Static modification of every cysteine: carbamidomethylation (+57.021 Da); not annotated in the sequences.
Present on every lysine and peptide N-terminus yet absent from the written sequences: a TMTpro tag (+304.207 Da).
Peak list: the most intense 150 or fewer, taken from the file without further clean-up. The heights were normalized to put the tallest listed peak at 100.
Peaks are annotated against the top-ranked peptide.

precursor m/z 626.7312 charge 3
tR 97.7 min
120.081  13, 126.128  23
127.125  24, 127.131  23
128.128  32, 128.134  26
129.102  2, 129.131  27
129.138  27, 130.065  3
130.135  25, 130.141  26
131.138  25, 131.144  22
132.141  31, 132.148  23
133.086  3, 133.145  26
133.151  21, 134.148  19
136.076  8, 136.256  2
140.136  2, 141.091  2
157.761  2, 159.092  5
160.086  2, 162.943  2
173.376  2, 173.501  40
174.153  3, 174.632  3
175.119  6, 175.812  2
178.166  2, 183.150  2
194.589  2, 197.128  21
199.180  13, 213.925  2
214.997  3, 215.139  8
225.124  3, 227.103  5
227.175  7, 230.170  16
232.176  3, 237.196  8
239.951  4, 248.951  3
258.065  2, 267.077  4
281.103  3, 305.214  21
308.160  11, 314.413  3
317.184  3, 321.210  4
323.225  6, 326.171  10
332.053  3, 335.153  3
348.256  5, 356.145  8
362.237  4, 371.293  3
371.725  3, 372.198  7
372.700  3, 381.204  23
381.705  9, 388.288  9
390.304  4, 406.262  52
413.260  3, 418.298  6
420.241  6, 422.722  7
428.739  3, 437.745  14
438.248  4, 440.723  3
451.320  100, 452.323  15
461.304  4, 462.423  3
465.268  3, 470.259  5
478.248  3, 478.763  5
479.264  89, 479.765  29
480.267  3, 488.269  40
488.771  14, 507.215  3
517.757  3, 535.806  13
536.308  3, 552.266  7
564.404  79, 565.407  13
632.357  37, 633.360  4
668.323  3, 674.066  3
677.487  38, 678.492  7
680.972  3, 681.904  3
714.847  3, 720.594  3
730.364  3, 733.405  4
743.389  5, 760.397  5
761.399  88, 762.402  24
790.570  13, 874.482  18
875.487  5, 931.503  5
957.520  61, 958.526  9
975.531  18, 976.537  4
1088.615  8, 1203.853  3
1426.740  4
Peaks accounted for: 126.128: reporter | 127.125: reporter | 127.131: reporter | 128.128: reporter | 128.134: reporter | 129.131: reporter | 129.138: reporter | 130.135: reporter | 130.141: reporter | 131.138: reporter | 131.144: reporter | 132.141: reporter | 132.148: reporter | 133.145: reporter | 133.151: reporter | 134.148: reporter | 197.128: int. LT-H2O | 199.180: int. LL-CO | 215.139: int. LT | 227.103: int. PE | 227.175: int. LL | 305.214: tag ion | 356.145: int. PEE | 406.262: b1 | 451.320: y1 | 452.323: y1 13C | 564.404: y2 | 565.407: y2 13C | 632.357: b3 | 633.360: b3 13C | 677.487: y3 | 678.492: y3 13C | 733.405: a4 | 743.389: b4-H2O | 761.399: b4 | 762.402: b4 13C | 790.570: y4 | 874.482: b5 | 875.487: b5 13C | 957.520: b6-H2O | 958.526: b6-H2O 13C | 975.531: b6 | 976.537: b6 13C | 1088.615: b7
Best candidate: TPEELTLLLIK (99%)
Molecular formula: C75[13C]14H154N14[15N]4O24
Theoretical neutral mass: 1877.1734 Da
Share of listed intensity explained: 65%
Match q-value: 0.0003
Organism: Rattus norvegicus
Neutral mass: 1877.172 Da
Stretches of unproven order: P2-E3

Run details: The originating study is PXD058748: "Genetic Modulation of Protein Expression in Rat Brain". The sample was obtained from Rattus norvegicus. Recorded for this sample: material: whole brain. Cleavage enzyme: trypsin. Instrument: Orbitrap Fusion; fragmentation: HCD.